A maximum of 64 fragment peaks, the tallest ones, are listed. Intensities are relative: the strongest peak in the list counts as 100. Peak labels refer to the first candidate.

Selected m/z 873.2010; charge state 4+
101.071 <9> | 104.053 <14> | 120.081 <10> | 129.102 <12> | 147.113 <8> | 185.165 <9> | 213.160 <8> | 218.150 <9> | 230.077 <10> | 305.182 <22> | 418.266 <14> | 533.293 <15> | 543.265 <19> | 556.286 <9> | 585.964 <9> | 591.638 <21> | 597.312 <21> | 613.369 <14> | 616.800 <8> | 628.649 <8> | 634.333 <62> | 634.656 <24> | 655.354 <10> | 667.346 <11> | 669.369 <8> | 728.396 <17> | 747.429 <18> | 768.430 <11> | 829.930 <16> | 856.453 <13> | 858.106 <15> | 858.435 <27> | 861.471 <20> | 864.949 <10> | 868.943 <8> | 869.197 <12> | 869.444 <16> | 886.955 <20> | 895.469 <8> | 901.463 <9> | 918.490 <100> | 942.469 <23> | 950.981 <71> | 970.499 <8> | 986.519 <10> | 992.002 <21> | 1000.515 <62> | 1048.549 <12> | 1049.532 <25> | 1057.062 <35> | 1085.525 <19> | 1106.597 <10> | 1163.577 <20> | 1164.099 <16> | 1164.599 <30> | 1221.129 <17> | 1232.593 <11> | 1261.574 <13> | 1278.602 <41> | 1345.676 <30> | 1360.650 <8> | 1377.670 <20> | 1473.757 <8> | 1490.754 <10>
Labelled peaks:
* 147.113 = y1 +K
* 218.150 = y2 +A
* 305.182 = y3 +S
* 418.266 = y4 +L
* 533.293 = y5 +D
* 747.429 = y7 +LT
* 861.471 = y8 +N
* 918.490 = y9 +G
* 1049.532 = y10 +M
* 1163.577 = y11 +N
* 1278.602 = y12 +D
* 1377.670 = y13 +V
* 1490.754 = y14 +L
* 613.369 = b5
* 728.396 = b6 +D
* 856.453 = b7 +Q
* 970.499 = b8 +N
* 1085.525 = b9 +D
* 543.265 = b9^2+
* 1232.593 = b10 +F
* 616.800 = b10^2+
* 1345.676 = b11 +L
* 829.930 = b14^2+ +KAN
* 886.955 = b15^2+ +N
* 591.638 = b15^3+
* 950.981 = b16^2+ +Q
* 1000.515 = b17^2+ +V
* 667.346 = b17^3+
* 1057.062 = b18^2+ +L
* 1106.597 = b19^2+ +V
* 1164.099 = b20^2+ +D
* 1221.129 = b21^2+ +N
* 858.106 = b22^3+ +M
* 129.102 = y1-H2O
* 901.463 = y9-NH3
* 1261.574 = y12-NH3
* 1360.650 = y13-NH3
* 942.469 = b16-NH3^2+
* 992.002 = b17-NH3^2+
* 1048.549 = b18-NH3^2+
* 868.943 = parent-NH3^4+
* 185.165 = int. VL-CO
* 213.160 = int. VL
* 230.077 = int. ND
* 101.071 = immonium Q
* 104.053 = immonium M
* 120.081 = immonium F
* 858.435 = b22^3+ iso1
* 869.197 = parent-NH3^4+ iso1
* 869.444 = parent-NH3^4+ iso2
* 1164.599 = b20^2+ iso1
Suggested sequence: LRTLEDQNDFLKANNQVLVDNMGNLTDLSAK (99%)
Modified residues: none
Mass error: +5.1 ppm
Backbone bonds with an ion: 23 of 30
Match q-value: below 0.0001
Neutral mass: 3488.775 Da

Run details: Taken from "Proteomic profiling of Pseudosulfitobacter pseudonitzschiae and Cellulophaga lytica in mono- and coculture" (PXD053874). Species listed for the study: Cellulophaga lytica and Pseudosulfitobacter pseudonitzschiae. Experimental condition: material: cells from agar colonies; medium: RMAR agar (1.2% agar). enzyme=trypsin. Spectra were acquired by HCD fragmentation; the instrument was Orbitrap Exploris 480.